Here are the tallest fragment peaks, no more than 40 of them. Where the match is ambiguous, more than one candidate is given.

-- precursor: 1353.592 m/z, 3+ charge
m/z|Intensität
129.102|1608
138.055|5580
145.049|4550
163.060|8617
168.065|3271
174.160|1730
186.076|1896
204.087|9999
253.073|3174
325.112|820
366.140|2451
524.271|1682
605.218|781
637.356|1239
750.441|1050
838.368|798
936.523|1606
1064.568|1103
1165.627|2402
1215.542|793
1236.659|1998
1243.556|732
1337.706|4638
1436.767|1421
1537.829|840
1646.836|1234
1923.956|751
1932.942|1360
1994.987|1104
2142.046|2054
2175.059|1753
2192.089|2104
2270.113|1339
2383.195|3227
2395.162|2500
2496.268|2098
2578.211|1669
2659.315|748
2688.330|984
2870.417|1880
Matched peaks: 524.271 y4 | 637.356 y5 +I | 750.441 y6 +L | 936.523 y7 +W | 1064.568 y8 +Q | 1165.627 y9 +T | 1236.659 y10 +A | 1337.706 y11 +T | 1436.767 y12 +V | 1537.829 y13 +T | 129.102 y1-H2O | 838.368 b7-NH3 | 138.055 oxonium HexNAc fragment | 168.065 oxonium HexNAc-2H2O | 186.076 oxonium HexNAc-H2O | 204.087 oxonium HexNAc | 366.140 oxonium HexHexNAc | 2192.089 Y0 | 2395.162 Y1
Candidate peptides:
  YVYN(HexNAc6Hex4)DTVTATQWLIDYVK (0.90)
PTMs: an N-glycan of composition HexNAc6Hex4 on N4
Elemental formula: C175H268N28O81
Theoretical neutral mass: 4057.7713 Da
Bond coverage: 10 of 17
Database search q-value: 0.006
Precursor neutral mass: 4057.754 Da

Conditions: The protease here was trypsin.